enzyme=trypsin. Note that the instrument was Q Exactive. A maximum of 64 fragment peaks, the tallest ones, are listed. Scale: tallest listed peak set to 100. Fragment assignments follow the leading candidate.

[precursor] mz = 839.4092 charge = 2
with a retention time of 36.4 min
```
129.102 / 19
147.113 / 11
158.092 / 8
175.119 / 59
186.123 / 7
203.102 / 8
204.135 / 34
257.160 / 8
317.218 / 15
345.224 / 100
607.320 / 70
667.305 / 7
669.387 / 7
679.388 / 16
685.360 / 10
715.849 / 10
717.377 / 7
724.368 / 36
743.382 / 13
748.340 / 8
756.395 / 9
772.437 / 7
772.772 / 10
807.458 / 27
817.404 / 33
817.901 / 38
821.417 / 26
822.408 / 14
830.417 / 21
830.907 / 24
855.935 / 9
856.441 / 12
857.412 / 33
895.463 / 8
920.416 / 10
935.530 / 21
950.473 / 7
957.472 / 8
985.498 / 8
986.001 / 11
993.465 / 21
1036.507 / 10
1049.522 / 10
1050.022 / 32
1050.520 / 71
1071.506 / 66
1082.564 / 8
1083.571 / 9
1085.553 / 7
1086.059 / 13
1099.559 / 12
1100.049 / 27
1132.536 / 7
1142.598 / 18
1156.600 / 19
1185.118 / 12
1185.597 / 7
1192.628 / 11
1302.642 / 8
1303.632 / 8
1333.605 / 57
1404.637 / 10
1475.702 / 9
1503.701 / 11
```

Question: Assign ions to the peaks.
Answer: 158.092 [y1-NH3+], 175.119 [y1+], 203.102 [a2+], 257.160 [y2-NH3+], 345.224 [y3+], 607.320 [y5+], 667.305 [b12++], 685.360 [b6+], 715.849 [y13-NH3++], 724.368 [y13++], 821.417 [y7+], 830.907 [parent-NH3++], 857.412 [b8+], 993.465 [y9+], 1071.506 [b10+], 1132.536 [y10-NH3+], 1302.642 [y12-NH3+], 1333.605 [b12+], 1404.637 [b13+], 1503.701 [b14+]

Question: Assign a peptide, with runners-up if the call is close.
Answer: TEQGLRGDVDFDAVR
Posterior probability: 99%

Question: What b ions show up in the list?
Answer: b6, b8, b10, b12, b13 and b14.

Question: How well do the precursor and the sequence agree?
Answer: The calculated m/z is 839.4132, so the error is -4.7 ppm.